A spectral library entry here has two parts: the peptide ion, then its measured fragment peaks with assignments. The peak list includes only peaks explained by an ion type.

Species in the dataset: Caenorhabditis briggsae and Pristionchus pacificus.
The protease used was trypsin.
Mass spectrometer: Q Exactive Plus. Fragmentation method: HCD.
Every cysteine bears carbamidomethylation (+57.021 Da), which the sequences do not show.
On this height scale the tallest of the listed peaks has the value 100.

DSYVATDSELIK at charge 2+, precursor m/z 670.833
102.06(2) (E immonium)
129.10(9) (y1-H2O)
130.09(6) (y1-NH3)
136.08(100) (Y immonium)
147.11(12) (y1)
171.11(2) (internal-VA)
175.07(6) (a2)
203.07(6) (b2)
223.11(2) (internal-SY-CO)
235.14(15) (internal-YV-CO)
251.10(3) (internal-SY)
260.20(8) (y2)
263.14(8) (internal-YV)
288.12(4) (internal-ATD)
338.14(3) (a3)
348.12(52) (b3-H2O)
350.17(2) (internal-SYV)
366.13(33) (b3)
373.28(4) (y3)
437.20(4) (a4)
465.20(9) (b4)
536.23(2) (b5)
589.36(5) (y5)
704.38(7) (y6)
805.43(26) (y7)
858.45(5) (y8-H2O)
876.47(74) (y8)
975.54(29) (y9)
1138.59(4) (y10)
Match confidence: 99%

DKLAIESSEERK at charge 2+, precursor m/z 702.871
129.10(42) (y1-H2O)
185.13(4) (internal-LA)
226.12(50) (b2-H2O)
244.13(57) (b2)
303.21(18) (y2)
329.22(9) (a3)
339.20(43) (b3-H2O)
340.19(6) (b3-NH3)
357.21(47) (b3)
400.26(12) (a4)
411.23(6) (b4-NH3)
422.72(4) (b8²⁺)
426.31(6) (internal-KLAI)
428.25(46) (b4)
432.26(16) (y3)
489.24(5) (y8²⁺)
513.34(9) (a5)
524.77(10) (y9²⁺)
541.34(31) (b5)
561.30(7) (y4)
581.31(46) (y10²⁺)
629.82(15) (b11²⁺)
645.36(54) (y11²⁺)
648.34(17) (y5)
670.38(14) (b6)
693.87(35) (p-H2O²⁺)
694.36(43) (p-NH3²⁺)
735.36(45) (y6)
757.41(4) (b7)
846.40(8) (y7-H2O)
864.40(92) (y7)
973.49(6) (b9)
977.49(69) (y8)
1048.53(100) (y9)
1144.59(4) (y10-NH3)
1161.61(53) (y10)
Match confidence: 99%